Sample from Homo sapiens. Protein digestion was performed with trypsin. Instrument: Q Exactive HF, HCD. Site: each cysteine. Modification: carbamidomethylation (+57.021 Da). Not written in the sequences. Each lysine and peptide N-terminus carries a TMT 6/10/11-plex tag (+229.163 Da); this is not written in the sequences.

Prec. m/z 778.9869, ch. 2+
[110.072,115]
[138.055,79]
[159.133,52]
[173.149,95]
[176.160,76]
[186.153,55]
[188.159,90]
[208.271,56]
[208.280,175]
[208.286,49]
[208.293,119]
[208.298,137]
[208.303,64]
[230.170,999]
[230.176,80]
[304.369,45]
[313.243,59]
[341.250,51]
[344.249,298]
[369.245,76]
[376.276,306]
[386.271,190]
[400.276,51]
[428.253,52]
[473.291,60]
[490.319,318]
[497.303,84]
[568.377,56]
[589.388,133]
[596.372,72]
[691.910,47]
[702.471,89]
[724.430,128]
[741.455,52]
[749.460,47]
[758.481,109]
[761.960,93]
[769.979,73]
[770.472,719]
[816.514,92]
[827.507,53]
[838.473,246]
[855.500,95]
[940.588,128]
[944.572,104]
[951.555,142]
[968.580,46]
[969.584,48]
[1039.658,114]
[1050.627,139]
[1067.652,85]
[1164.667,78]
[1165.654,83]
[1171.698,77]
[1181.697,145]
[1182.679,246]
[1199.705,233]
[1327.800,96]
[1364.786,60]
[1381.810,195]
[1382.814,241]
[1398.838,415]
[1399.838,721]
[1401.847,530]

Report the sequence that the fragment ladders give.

The neutral mass is 1555.959 Da for the 2+ precursor at m/z 778.9869.

y ladder from the C-terminus, baseline water + proton = 19.018:
y1 376.276: +357.258 = K(+229.16)
y2 490.319: +114.043 = N
y3 589.388: +99.069 = V
y4 702.471: +113.083 = L/I
y5 816.514: +114.043 = N
y6 944.572: +128.058 = Q
y8 1171.698: +227.126 = a gap that fits A + R, or L/I + N, or Q + V (order open)
From the final y ion to the full peptide (MH+): 385.27 = R with the terminal +229.16

From a start of one proton (1.007), the b ions read from the N-terminal end:
b1 386.271: +385.264 = R with the terminal +229.16
b? 741.455: +355.184 = an open gap
b? 855.500: +114.045 = N
b? 968.580: +113.080 = L/I
b? 1067.652: +99.072 = V
b? 1181.697: +114.045 = N
Going from the last b ion to the whole peptide (MH+ minus water): 357.26 = K(+229.16)

These singly charged ions give only part of the sequence: R[227.126]QNLVNK. L is written for L/I.

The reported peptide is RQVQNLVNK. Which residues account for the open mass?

227.126 Da is QV, whose residues add up to 227.127.
Whole peptide: calculated 1555.956 Da, measured 1555.959.

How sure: 0.99
Explained peaks:
230.170  whole tag
376.276  y1
386.271  b1
428.253  b5++
473.291  y2-NH3
490.319  y2
497.303  b2-NH3
589.388  y3
596.372  b3-NH3
702.471  y4
724.430  b4-NH3
741.455  b4
769.979  prec-H2O++
770.472  prec-NH3++
816.514  y5
827.507  a5
838.473  b5-NH3
855.500  b5
940.588  a6
944.572  y6
951.555  b6-NH3
968.580  b6
969.584  b6 iso1
1039.658  a7
1050.627  b7-NH3
1067.652  b7
1164.667  b8-NH3
1171.698  y8
1181.697  b8